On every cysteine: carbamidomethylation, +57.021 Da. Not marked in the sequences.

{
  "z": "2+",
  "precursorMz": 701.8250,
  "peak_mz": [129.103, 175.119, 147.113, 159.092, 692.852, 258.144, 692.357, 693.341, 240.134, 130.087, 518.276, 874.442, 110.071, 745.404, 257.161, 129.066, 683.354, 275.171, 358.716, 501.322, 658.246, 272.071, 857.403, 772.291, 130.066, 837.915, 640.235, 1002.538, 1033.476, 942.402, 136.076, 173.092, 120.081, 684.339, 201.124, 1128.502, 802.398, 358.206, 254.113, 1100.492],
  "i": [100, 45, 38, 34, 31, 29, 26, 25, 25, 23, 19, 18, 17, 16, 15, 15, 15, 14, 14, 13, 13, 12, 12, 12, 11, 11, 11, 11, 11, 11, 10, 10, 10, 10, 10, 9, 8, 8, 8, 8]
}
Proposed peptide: [Gln->pyro-Glu]-QCEKENLGWQK (0.99)
Modified residues: cyclisation to pyroglutamate on the N-terminus
Molecular formula: C60H91N17O20S
Error: +0.5 ppm
Bonds covered: 9 of 10
Source protein: Desmoplakin (DSP, P15924)
Location: 1147-1157
Species: Homo sapiens
Order taken from the database: Q1-C2
Ions assigned: 129.103 is y1-H2O | 130.087 is y1-NH3 | 147.113 is y1 | 159.092 is immonium W | 257.161 is y2-H2O | 258.144 is y2-NH3 | 272.071 is b2 | 275.171 is y2 | 518.276 is y4 | 640.235 is b5-H2O | 658.246 is b5 | 745.404 is y6 | 772.291 is b6 | 874.442 is y7 | 942.402 is b8 | 1002.538 is y8

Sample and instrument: Source organism: Homo sapiens. Sample conditions: material: integrin adhesion complexes from keratinocytes; time: 72 h culture; extract: DTBP-crosslinked integrin adhesion complex isolation, in-gel trypsin digestion. Protease: trypsin. The experiment used Q Exactive HF as its mass spectrometer.